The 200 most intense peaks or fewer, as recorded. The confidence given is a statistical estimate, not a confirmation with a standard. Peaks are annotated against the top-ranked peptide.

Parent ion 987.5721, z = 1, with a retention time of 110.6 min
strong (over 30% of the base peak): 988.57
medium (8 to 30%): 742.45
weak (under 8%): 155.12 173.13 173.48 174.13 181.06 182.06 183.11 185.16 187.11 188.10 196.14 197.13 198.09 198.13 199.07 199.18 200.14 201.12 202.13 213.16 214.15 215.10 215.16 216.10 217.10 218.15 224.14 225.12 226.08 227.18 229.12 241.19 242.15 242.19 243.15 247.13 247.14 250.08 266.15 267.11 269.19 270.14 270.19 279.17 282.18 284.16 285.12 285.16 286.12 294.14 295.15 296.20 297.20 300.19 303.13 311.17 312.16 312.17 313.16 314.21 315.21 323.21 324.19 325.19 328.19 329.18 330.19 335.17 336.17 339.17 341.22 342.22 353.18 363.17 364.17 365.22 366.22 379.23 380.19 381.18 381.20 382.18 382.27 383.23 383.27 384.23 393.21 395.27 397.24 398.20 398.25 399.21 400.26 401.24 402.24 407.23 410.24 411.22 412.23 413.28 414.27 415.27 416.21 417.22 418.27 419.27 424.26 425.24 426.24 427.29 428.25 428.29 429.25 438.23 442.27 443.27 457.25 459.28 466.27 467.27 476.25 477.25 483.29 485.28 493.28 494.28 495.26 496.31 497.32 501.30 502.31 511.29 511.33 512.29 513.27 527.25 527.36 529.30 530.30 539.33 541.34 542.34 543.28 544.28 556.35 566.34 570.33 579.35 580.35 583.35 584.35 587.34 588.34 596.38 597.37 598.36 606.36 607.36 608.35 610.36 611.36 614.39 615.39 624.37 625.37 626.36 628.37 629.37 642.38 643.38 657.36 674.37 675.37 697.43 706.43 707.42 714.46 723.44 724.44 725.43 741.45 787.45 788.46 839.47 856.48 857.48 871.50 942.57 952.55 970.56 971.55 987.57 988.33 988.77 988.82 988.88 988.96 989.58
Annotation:
m/z 201.12: b2
m/z 173.13: a2
m/z 329.18: int(LSQ)
m/z 642.38: b6
m/z 314.21: b3
m/z 741.45: b7
m/z 511.29: b5-H2O
m/z 529.30: b5
m/z 311.17: int(LSQ-H2O)
m/z 330.19: int(LSQ) isotope
m/z 202.13: b2 isotope
m/z 315.21: b3 isotope
m/z 174.13: a2 isotope
m/z 383.23: b4-H2O
m/z 624.37: b6-H2O
m/z 856.48: b8
m/z 401.24: b4
m/z 987.57: p
m/z 723.44: b7-H2O
m/z 312.17: int(LSQ-H2O) isotope
m/z 442.27: int(LLSQ)
m/z 428.25: int(SQIV)
m/z 614.39: a6
m/z 247.13: y2
m/z 674.37: y6
m/z 501.30: a5
m/z 341.22: int(QIV)
m/z 328.19: y3-H2O
m/z 587.34: y5
m/z 459.28: y4
m/z 787.45: y7
m/z 342.22: int(QIV) isotope
m/z 229.12: y2-H2O
Interpretation: SLLSQIVDL
Estimated probability: 55%
Other possibilities: ISQLSLVDL [40%]
More than one peptide fits the precursor and some of the fragments.
Neutral mass: 986.565 Da

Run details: Origin (species): Homo sapiens. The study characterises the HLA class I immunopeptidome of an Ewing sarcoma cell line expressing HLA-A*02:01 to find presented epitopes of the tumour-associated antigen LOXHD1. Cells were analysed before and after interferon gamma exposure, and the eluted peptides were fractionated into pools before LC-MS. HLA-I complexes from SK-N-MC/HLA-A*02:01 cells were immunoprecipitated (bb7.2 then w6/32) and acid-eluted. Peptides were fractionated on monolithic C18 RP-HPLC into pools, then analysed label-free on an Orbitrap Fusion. Experimental condition: run type: fraction series; strain: SK-N-MC expressing HLA-A*02:01; material: cells; health: Ewing sarcoma; treatment: interferon gamma; dose: 100 IU/mL; time: 24 h; extract: HLA class I peptides (bb7.2 immunoprecipitation); fraction: 7. No protease was used to prepare these peptides. Mass spectrometer Orbitrap Fusion, fragmentation HCD.